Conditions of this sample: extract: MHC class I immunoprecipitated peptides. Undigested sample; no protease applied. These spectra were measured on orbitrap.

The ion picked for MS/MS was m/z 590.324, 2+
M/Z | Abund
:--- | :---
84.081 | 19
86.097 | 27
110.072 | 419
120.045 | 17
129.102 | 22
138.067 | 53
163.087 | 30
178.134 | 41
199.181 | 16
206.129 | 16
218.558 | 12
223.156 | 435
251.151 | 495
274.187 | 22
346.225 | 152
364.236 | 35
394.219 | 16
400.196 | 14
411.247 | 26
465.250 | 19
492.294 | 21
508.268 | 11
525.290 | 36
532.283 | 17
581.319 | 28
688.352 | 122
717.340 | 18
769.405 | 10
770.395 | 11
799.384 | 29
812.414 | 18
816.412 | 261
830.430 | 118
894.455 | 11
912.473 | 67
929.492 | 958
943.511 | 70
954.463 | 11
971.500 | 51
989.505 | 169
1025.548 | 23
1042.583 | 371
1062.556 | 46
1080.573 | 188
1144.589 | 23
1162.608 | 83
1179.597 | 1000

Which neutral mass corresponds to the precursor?
1178.633 Da; that is (m/z − 1.00728) times 2.

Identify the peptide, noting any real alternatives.
HLLQYNHRV (prob. 99%)

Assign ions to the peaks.
274.187: y_2 +RV; 411.247: y_3 +H; 525.290: y_4 +N; 688.352: y_5 +Y; 816.412: y_6 +Q; 929.492: y_7 +L; 465.250: y_7²⁺; 1042.583: y_8 +L; 251.151: b_2 +HL; 364.236: b_3 +L; 492.294: b_4 +Q; 769.405: b_6 +YN; 1062.556: b_8 +HR; 394.219: y_3-NH3; 508.268: y_4-NH3; 799.384: y_6-NH3; 400.196: y_6-NH3²⁺; 912.473: y_7-NH3; 1025.548: y_8-NH3; 346.225: b_3-H2O; 223.156: a_2; 581.319: p-H2O²⁺; 86.097: imm(L/I); 110.072: imm(H)

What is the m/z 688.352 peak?
You are looking at y_5 at m/z 688.352, which corresponds to the last 5 residues (YNHRV), charge 1+.

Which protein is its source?
Galectin-3 (LGALS3, P17931), residues 217 to 225.